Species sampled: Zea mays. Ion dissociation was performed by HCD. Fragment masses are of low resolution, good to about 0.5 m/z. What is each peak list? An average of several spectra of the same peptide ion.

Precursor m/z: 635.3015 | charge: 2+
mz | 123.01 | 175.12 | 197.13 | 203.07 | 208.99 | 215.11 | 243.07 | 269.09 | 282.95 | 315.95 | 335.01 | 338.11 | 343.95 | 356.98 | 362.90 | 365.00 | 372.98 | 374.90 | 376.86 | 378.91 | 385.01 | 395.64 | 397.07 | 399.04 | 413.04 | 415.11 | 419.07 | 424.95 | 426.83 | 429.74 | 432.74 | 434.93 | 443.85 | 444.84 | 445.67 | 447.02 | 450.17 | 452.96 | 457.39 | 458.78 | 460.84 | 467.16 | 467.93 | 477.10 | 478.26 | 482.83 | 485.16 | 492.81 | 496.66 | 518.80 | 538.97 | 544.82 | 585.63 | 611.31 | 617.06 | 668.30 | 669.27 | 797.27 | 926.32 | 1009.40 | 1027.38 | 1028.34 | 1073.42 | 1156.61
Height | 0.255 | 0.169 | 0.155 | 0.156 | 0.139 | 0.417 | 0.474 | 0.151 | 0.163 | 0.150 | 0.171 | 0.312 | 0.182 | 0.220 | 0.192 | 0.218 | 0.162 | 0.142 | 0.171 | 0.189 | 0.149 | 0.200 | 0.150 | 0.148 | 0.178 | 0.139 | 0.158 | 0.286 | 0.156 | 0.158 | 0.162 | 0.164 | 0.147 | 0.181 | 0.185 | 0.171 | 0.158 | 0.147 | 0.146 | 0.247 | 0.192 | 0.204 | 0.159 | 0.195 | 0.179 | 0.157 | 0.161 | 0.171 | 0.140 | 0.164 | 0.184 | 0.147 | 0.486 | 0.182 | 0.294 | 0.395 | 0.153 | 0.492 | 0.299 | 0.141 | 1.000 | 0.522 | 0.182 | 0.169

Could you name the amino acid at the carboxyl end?
Residue: arginine (R).

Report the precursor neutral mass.
1268.588 Da, obtained as 2 × (m/z − 1.00728).

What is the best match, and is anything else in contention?
1) IETEEGSVSYR, 0.99

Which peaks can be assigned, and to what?
175.12: y1+; 215.11: a2+; 243.07: b2+; 338.11: y2+; 611.31: y5+; 668.30: y6+; 669.27: y6+ isotope; 797.27: y7+; 926.32: y8+; 1009.40: y9-H2O+; 1027.38: y9+; 1028.34: y9+ isotope

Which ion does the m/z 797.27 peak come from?
It is y7+ at m/z 797.27: the last 7 residues (EGSVSYR), charge 1+.

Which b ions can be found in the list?
b2.

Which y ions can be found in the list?
y1, y2, y5, y6, y7, y8 and y9.